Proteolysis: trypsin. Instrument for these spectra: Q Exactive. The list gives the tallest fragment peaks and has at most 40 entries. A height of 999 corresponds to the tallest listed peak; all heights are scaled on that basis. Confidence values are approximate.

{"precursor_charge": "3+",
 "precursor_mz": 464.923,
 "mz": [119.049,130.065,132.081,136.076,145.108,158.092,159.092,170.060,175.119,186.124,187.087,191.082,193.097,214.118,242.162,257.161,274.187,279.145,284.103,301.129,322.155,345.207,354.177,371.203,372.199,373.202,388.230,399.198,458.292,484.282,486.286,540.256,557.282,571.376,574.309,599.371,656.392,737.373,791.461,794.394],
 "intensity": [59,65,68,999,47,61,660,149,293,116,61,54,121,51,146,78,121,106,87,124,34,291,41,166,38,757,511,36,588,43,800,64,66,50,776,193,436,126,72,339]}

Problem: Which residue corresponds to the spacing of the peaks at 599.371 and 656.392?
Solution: The two peaks differ by 57.021; this matches glycine (G), residue mass 57.021.

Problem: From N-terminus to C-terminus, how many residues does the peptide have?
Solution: A total of 10 residues.

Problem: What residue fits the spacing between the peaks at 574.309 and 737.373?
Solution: The interval measures 163.064 and matches tyrosine (Y), residue mass 163.063.

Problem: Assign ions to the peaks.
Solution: [(175.119, "y1 +R"), (274.187, "y2 +V"), (388.230, "y3 +N"), (574.309, "y4 +W"), (737.373, "y5 +Y"), (794.394, "y6 +G"), (242.162, "b1 +(+144.10)-P"), (373.202, "b2 +M"), (486.286, "b3 +I"), (599.371, "b4 +L"), (656.392, "b5 +G"), (158.092, "y1-NH3"), (257.161, "y2-NH3"), (371.203, "y3-NH3"), (557.282, "y4-NH3"), (279.145, "y4-NH3(2+)"), (345.207, "a2"), (458.292, "a3"), (571.376, "a4"), (186.124, "internal NV-CO"), (214.118, "internal NV"), (301.129, "internal WN"), (136.076, "imm Y"), (159.092, "imm W"), (145.108, "cleaved tag")]

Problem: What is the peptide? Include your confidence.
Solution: (+144.10)-PMILGYWNVR [99%]